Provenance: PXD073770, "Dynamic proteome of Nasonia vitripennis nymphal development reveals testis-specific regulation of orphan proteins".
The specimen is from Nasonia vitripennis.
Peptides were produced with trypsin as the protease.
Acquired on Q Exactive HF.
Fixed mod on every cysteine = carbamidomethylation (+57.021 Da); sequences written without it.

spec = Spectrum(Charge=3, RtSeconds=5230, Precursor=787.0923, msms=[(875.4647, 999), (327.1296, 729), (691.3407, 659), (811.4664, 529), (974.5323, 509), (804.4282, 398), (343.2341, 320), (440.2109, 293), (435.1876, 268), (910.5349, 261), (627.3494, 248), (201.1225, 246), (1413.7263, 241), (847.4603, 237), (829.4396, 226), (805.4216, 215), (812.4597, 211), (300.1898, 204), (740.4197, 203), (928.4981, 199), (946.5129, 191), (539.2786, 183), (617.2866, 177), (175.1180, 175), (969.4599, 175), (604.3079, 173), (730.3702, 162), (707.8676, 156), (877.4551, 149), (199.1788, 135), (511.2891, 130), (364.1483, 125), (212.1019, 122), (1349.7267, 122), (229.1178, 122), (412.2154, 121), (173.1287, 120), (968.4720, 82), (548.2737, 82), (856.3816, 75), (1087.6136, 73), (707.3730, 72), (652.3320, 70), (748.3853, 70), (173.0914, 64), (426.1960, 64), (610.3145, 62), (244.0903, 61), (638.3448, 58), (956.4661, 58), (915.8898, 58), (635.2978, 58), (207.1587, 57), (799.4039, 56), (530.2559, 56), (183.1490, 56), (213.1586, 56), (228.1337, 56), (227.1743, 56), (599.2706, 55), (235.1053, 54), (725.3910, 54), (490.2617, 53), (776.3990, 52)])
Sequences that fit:
#1 ATFDISLVVPNDLVALSNM[Oxidation]PVK	99%
Modified residues: oxidation on M19; Calculated monoisotopic mass: 2358.2505 Da; Error: +1.9 ppm; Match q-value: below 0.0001; Precursor neutral mass: 2358.255 Da; Stretches of unproven order: A1-T2, F3-D4, P10-D12, P20-K22
Peak annotations: y(8) 875.4647, int(PND) 327.1296, y(6) 691.3407, y(8)-CH4SO 811.4664, y(9) 974.5323, y(7) 804.4282, y(3) 343.2341, int(PNDL) 440.2109, b(4) 435.1876, y(9)-CH4SO 910.5349, int(IS) 201.1225, y(13) 1413.7263, b(8) 847.4603, b(8)-H2O 829.4396, int(SLV) 300.1898, b(9)-H2O 928.4981, b(9) 946.5129, int(PNDLV) 539.2786, b(6)-H2O 617.2866, y(5) 604.3079, b(7)-H2O 730.3702, int(TFD) 364.1483, int(PN) 212.1019, int(DI) 229.1178, int(IS-CO) 173.1287, b(5) 548.2737, y(10) 1087.6136, y(13)++ 707.3730, b(7) 748.3853, b(2) 173.0914, int(VPND) 426.1960, int(PNDLVA) 610.3145, b(6) 635.2978, b(5)-H2O 530.2559, int(LV) 213.1586, y(4) 490.2617